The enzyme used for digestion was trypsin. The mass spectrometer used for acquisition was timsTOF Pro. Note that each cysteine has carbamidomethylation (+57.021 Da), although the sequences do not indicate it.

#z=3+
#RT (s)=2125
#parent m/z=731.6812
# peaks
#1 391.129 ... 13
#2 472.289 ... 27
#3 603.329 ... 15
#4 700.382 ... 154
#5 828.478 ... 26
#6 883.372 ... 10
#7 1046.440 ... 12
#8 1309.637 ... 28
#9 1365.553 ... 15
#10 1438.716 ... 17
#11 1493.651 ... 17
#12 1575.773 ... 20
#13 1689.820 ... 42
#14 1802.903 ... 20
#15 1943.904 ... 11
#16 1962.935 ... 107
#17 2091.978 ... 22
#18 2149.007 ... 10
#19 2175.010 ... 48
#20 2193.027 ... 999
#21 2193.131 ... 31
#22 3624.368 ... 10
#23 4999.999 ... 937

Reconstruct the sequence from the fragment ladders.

The 3+ precursor at m/z 731.6812 corresponds to a neutral mass of 2192.022 Da.

The y ions, taken from the C-terminus, build up from water plus a proton (19.018):
y? 472.289: +453.271 = a gap, not read here
y? 603.329: +131.040 = M
y? 700.382: +97.053 = P
y? 828.478: +128.096 = K
y? 1438.716: +610.238 = a gap, not read here
y? 1575.773: +137.057 = H
y? 1689.820: +114.047 = N
y? 1802.903: +113.083 = L/I
y? 1962.935: +160.032 = C(+57.02)
y? 2091.978: +129.043 = E
End of the y ladder to MH+: 101.05 = T

b series, read from the N-terminus, beginning at a proton (1.007):
b? 391.129: +390.122 = a gap, not read here
b? 883.372: +492.243 = a gap, not read here
b? 1046.440: +163.068 = Y
b? 1365.553: +319.113 = a gap, not read here
b? 1493.651: +128.098 = K

b 883.372 plus y 1438.716 differs from the neutral mass plus two protons by 128.05 = Q

Together the steps give TECLNHQY[319.113 Da]KPM[453.271 Da], with each open stretch written as its mass. Read L as L or I.

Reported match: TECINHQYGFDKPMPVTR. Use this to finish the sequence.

- GFD: calculated 319.117, observed 319.113
- PVTR: calculated 453.270, observed 453.271
Whole peptide: calculated 2192.014 Da, measured 2192.022.

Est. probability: 99%
Matched peaks: {"2193.027": "parent", "700.382": "y6", "1962.935": "y16", "1689.820": "y14", "472.289": "y4", "828.478": "y7", "2091.978": "y17", "1802.903": "y15", "1575.773": "y13", "1493.651": "b12", "1438.716": "y12", "1365.553": "b11", "603.329": "y5", "391.129": "b3", "1046.440": "b8", "883.372": "b7"}